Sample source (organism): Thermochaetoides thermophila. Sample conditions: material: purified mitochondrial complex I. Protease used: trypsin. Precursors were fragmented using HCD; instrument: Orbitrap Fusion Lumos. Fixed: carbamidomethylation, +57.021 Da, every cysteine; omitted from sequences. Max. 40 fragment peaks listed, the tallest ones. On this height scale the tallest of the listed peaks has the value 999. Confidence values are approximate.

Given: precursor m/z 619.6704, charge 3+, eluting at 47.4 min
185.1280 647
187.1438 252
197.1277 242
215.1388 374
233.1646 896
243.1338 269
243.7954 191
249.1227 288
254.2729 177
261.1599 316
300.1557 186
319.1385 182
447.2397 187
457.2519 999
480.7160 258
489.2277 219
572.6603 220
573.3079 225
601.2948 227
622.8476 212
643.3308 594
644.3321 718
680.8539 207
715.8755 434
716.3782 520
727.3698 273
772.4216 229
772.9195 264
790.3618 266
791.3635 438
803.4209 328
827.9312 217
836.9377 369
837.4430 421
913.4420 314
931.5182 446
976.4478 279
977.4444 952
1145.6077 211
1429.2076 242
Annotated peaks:
- b2, 185.1280
- internal LAD, 300.1557
- y8-H2O++, 457.2519
- y10++, 573.3079
- y11++, 622.8476
- y13++, 715.8755
- y13++ 13C, 716.3782
- y14++, 772.4216
- y14++ 13C, 772.9195
- y7, 803.4209
- y15-H2O++, 827.9312
- y15++, 836.9377
- y15++ 13C, 837.4430
- y8, 931.5182
- y10, 1145.6077
Possible sequences:
1. ALELADVDVKDLLETGR | 90%
Modified residues: none | Chemical formula: C80H137N21O29 | Precursor error: +0.1 ppm | Explained intensity: 40% | Cleavages seen: 7 of 16 | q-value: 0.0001 | Protein's organism: Chaetomium thermophilum | Order taken from the database: A1-L2, A5-D6, D8-V9, D11-R17
Probably co-isolated: FLWM[Oxidation]WPNAR, 2+, precursor 618.80. Ions: b2 261.1599, b3 447.2397, y5 643.3308, y6 790.3618, y7 976.4478